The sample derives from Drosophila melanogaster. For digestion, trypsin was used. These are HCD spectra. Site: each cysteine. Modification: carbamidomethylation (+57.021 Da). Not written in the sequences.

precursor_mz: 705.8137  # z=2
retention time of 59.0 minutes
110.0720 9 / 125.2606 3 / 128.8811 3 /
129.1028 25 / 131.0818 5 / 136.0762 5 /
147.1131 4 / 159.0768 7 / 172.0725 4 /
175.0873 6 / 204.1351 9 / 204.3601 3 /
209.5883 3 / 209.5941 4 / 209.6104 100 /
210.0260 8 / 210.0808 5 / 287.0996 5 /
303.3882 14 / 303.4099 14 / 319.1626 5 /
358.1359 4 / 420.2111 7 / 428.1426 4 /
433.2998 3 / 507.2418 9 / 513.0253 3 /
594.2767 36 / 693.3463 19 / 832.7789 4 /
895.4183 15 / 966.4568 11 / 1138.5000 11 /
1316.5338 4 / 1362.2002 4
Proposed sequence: ASNGDAW[Oxidation]VSSTDGK 0.90
PTMs: oxidation on W7 | Monoisotopic mass: 1409.6059 Da | Error: +4.9 ppm | Cleavages seen: 11 of 13 | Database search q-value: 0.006 | Protein: Heat shock 70 kDa protein cognate 5 (Hsc70-5, P29845) | Location: 146-159 | Taxon: Drosophila melanogaster | Stretches of unproven order: A1-S2, G4-D5
Peak identities: 147.11 -> y1, 204.14 -> y2, 319.16 -> y3, 420.21 -> y4, 507.24 -> y5, 594.28 -> y6, 693.35 -> y7, 895.42 -> y8, 966.46 -> y9, 1138.50 -> y11, 159.08 -> b2, 129.10 -> y1-H2O, 428.14 -> b5-NH3, 131.08 -> a2, 287.10 -> int. NGD, 358.14 -> int. NGDA